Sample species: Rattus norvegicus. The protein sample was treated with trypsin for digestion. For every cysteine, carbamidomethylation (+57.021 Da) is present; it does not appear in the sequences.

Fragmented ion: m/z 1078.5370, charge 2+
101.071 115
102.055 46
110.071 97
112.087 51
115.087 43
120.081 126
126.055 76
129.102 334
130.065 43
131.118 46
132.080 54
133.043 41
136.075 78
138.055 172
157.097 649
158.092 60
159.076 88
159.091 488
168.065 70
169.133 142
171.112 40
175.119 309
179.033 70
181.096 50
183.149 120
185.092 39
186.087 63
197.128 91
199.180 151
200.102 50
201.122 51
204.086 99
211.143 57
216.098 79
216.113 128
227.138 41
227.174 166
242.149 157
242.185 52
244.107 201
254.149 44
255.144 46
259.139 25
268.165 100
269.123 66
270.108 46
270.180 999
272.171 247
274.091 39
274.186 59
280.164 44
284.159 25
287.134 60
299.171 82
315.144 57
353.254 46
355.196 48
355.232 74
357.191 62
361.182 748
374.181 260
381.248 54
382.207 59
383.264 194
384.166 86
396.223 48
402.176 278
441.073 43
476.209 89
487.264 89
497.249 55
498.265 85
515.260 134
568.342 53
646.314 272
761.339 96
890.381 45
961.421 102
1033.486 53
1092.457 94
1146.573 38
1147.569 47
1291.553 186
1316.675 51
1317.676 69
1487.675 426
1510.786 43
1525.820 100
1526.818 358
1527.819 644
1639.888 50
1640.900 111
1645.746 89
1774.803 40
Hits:
- (+43.01)-ILLQGTPVAQMAEDAVDGER (prob. 90%)
Calculated monoisotopic mass: 2155.0579 Da
Mass error: +0.7 ppm
Taxon: Rattus norvegicus
Residues whose order the peaks leave open: P7-V8, A9-Q10, A15-V16, G18-E19
Fragment annotation:
175.119,y1
361.182,y3
476.209,y4
646.314,y6
761.339,y7
890.381,y8
961.421,y9
1092.457,y10
1291.553,y12
1487.675,y14
1645.746,y16
157.097,b1
270.180,b2
383.264,b3
568.342,b5
158.092,y1-NH3
287.134,y2-NH3
129.102,a1
242.185,a2
159.076,internal-GT
169.133,internal-PV-CO
171.112,internal-VA
186.087,internal-QG
197.128,internal-PV
199.180,internal-LL-CO
200.102,internal-AQ
227.174,internal-LL
242.149,internal-LQ
268.165,internal-PVA
299.171,internal-LQG
355.196,internal-GTPV
355.232,internal-LLQ
396.223,internal-PVAQ
101.071,imm(Q)
102.055,imm(E)
112.087,imm(R-NH3)